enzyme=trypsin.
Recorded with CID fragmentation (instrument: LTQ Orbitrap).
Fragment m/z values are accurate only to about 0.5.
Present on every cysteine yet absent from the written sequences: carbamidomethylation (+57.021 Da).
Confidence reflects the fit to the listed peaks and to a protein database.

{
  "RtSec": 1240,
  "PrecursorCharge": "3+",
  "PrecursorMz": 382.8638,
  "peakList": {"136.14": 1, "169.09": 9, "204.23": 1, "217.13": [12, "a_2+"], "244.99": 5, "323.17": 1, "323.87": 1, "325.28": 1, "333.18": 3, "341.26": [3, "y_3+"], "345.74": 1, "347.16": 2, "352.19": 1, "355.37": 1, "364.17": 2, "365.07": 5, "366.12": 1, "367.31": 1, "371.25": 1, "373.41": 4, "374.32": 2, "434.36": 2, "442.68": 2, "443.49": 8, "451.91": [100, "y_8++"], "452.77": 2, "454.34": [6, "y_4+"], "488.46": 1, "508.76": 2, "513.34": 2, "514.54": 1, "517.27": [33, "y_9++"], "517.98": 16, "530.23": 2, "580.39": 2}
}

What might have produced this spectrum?
IMGNNYIHGK - 0.99

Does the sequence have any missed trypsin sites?
No missed sites.

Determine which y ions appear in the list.
y3, y4, y8 and y9.

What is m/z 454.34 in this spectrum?
The annotation at m/z 454.34 is y_4+, which stands for the last 4 residues (IHGK), charge 1+.

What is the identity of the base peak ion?
mz=451.91; ion=y_8++; description=the last 8 residues (GNNYIHGK), charge 2+